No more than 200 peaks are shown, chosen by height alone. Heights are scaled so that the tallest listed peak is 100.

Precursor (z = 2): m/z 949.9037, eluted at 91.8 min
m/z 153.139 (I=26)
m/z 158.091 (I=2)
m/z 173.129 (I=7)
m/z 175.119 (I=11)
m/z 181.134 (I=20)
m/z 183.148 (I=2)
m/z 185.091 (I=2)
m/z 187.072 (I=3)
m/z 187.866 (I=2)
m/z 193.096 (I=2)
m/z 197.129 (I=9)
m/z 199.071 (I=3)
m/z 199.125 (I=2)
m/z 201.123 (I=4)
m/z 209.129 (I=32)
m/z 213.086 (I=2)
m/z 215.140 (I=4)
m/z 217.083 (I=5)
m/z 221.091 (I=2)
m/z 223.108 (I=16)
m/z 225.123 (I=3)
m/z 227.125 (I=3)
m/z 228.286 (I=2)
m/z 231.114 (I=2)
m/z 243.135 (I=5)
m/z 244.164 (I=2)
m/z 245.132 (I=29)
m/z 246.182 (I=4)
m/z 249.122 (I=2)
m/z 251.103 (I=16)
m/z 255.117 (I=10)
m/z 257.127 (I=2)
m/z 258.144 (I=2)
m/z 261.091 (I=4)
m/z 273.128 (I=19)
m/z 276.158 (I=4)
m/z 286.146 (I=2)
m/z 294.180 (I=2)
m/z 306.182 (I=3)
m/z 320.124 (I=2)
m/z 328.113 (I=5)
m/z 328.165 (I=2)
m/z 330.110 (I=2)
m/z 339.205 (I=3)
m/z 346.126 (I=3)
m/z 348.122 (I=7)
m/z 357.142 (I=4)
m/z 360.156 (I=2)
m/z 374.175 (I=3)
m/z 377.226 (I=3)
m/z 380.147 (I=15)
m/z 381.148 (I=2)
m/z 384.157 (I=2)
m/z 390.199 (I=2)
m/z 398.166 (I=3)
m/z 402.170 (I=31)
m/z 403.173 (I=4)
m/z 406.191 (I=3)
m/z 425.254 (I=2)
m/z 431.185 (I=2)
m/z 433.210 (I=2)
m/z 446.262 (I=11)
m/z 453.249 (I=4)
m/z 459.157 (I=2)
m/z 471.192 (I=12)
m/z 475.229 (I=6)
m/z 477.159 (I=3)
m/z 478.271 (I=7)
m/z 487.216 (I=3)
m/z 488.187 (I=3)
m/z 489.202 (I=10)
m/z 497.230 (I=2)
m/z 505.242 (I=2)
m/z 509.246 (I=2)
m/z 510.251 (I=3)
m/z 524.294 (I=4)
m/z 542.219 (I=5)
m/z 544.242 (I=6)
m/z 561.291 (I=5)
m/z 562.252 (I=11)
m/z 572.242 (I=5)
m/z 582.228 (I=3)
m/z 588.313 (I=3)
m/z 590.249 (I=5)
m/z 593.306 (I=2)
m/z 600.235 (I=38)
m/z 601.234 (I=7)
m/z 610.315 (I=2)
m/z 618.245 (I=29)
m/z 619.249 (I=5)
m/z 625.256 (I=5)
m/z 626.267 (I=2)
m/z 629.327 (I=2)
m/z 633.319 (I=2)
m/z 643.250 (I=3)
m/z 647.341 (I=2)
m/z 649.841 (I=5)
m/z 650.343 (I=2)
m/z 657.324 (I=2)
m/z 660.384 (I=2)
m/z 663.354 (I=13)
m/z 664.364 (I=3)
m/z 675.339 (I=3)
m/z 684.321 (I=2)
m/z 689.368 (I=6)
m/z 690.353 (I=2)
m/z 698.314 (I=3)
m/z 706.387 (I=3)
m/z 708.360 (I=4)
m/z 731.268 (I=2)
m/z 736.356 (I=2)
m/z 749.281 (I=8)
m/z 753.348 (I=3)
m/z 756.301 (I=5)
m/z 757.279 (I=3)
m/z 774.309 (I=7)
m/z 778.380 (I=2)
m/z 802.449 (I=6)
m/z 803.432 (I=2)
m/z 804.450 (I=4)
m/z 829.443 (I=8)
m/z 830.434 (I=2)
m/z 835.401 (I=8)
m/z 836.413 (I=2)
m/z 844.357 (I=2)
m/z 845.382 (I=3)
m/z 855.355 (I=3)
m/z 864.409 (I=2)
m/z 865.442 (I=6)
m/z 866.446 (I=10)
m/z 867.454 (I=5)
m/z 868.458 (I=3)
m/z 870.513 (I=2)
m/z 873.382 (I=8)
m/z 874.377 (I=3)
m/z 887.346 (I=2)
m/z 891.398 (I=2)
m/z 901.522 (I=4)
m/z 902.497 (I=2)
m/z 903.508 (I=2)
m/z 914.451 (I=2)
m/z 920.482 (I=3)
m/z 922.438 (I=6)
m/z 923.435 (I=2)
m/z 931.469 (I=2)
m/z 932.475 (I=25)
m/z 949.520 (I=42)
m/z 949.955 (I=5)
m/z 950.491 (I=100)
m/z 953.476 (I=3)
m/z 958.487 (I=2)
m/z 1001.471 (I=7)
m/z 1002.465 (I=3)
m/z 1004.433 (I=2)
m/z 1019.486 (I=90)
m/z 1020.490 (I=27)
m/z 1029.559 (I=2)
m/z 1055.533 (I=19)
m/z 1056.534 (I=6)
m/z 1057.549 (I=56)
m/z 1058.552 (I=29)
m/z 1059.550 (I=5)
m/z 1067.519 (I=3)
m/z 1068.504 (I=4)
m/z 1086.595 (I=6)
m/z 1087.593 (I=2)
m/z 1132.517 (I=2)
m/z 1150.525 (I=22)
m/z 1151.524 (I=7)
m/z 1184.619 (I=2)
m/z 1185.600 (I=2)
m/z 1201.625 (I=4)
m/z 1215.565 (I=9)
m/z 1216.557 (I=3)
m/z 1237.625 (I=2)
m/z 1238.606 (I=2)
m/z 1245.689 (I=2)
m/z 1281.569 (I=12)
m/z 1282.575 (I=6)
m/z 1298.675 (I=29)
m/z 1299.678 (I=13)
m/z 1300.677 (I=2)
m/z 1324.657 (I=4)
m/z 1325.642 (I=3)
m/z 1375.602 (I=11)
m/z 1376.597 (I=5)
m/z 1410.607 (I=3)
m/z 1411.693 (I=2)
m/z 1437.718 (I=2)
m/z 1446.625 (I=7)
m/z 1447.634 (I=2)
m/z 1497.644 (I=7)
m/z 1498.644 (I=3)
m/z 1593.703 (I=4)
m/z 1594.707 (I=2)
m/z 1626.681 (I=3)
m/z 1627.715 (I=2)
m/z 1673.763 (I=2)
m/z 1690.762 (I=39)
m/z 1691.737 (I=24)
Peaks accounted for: a2 (245.132), y2 (246.182), b2-H2O (255.117), b2 (273.128), int ESE-H2O (328.113), int MES-H2O (330.110), int ESE (346.126), int MES (348.122), int PSGD (357.142), a3 (374.175), y3 (377.226), b3-H2O (384.157), b3 (402.170), b3 M+1 (403.173), b4-H2O (471.192), y4 (478.271), b4 (489.202), y10++ (510.251), int PSGDGQ (542.219), y5-H2O (588.313), a5 (590.249), b5-H2O (600.235), b5-H2O M+1 (601.234), b5 (618.245), b5 M+1 (619.249), y6 (663.354), b6 (749.281), y7 (778.380), y8 (835.401), y9 (922.438), y9 M+1 (923.435), y10-H2O (1001.471), y10 (1019.486), y10 M+1 (1020.490), y11-H2O (1132.517), y11 (1150.525), y11 M+1 (1151.524), y12 (1281.569), y12 M+1 (1282.575), y13 (1410.607), y14 (1497.644), y14 M+1 (1498.644), y15 (1626.681)
Proposed sequence: [Acetyl]-VMESEMMPSGDGQTMVK (good)
Modifications: acetylation on the N-terminus
Precursor error: -0.1 ppm
Cleavages seen: 13 of 16
Observed mass: 1897.793 Da

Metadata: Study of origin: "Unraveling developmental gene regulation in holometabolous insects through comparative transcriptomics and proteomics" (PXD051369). The sample comes from Bombyx mori. Recorded for this sample: material: whole animal; time: pupa, day 3 post-pupation; stage: pupa. The protease here was trypsin. Instrument: Orbitrap Exploris 480 (fragmentation by HCD).